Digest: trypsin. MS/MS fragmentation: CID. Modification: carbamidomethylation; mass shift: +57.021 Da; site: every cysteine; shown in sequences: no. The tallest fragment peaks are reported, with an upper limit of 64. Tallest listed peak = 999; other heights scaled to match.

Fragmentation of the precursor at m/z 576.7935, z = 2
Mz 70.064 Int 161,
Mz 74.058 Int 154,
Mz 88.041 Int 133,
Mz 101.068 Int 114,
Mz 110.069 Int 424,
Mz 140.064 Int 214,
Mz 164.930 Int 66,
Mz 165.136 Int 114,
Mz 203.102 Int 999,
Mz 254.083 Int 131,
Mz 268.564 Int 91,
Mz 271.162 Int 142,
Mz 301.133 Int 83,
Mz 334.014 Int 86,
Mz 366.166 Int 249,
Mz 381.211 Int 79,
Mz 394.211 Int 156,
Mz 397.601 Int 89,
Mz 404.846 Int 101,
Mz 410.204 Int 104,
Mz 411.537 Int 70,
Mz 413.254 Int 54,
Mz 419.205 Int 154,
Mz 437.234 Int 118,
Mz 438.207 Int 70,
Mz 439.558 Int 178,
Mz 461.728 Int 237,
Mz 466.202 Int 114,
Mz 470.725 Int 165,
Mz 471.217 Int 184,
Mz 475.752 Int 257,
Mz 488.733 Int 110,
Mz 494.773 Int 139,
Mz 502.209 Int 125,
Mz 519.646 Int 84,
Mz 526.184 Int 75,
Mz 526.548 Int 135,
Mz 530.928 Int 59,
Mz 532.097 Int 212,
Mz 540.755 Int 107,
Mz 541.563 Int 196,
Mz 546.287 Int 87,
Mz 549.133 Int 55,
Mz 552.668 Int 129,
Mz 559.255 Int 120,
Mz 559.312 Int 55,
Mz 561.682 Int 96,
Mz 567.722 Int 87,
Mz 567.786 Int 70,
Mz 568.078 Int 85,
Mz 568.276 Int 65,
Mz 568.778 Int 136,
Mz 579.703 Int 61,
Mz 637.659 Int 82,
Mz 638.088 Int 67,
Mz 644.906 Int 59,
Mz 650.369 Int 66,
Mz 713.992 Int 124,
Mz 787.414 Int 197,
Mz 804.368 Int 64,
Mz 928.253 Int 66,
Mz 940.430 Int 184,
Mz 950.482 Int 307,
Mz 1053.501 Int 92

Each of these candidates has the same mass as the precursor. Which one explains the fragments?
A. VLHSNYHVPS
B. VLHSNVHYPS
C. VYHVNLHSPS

Select B (VLHSNVHYPS).

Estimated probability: 0.95
Assignments: 70.064 is imm. P, 88.041 is y1-H2O, 110.069 is imm. H, 203.102 is y2, 366.166 is y3, 394.211 is b7^2, 438.207 is internal HSNV, 470.725 is y8^2, 475.752 is b8^2, 567.786 is prec-H2O^2, 568.276 is prec-NH3^2, 650.369 is b6, 787.414 is b7, 940.430 is y8, 950.482 is b8, 1053.501 is y9